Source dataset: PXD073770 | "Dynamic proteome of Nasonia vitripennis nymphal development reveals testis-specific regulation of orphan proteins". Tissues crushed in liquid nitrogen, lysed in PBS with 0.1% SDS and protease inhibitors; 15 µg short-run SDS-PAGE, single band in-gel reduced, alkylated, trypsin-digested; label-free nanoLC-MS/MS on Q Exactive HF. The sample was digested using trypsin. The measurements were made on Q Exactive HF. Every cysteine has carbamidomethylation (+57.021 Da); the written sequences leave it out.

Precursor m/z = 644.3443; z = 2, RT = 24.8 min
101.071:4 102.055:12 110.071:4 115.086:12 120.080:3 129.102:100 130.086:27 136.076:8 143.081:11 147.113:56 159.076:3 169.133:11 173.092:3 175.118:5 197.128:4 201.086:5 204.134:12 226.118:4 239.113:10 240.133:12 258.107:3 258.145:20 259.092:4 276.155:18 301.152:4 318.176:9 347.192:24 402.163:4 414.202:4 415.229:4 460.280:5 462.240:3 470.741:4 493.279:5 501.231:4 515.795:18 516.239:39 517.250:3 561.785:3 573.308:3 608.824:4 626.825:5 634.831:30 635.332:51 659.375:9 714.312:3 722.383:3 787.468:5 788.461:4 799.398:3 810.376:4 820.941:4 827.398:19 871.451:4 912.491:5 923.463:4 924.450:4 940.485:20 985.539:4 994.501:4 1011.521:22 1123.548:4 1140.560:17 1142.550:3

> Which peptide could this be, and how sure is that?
{"AADSGVKLEVNGK": "90%"}

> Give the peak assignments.
- y1-H2O, 129.102
- y1, 147.113
- parent-H2O²⁺, 635.332
- y1-NH3, 130.086
- y10²⁺, 515.795
- a2, 115.086
- y2, 204.134
- Imm-E, 102.055
- b2, 143.081
- y3, 318.176
- y6, 659.375
- y7, 787.468
- b6, 501.231
- y3-NH3, 301.152
- y12²⁺, 608.824
- b9, 871.451
- b5, 402.163
- b3, 258.107
- y11²⁺, 573.308

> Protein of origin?
Huntingtin interacting protein 1 (A0A7M7G6B8), residues 760 to 772 (other genes whose proteins hold it: 1).

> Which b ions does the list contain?
b2, b3, b5, b6 and b9.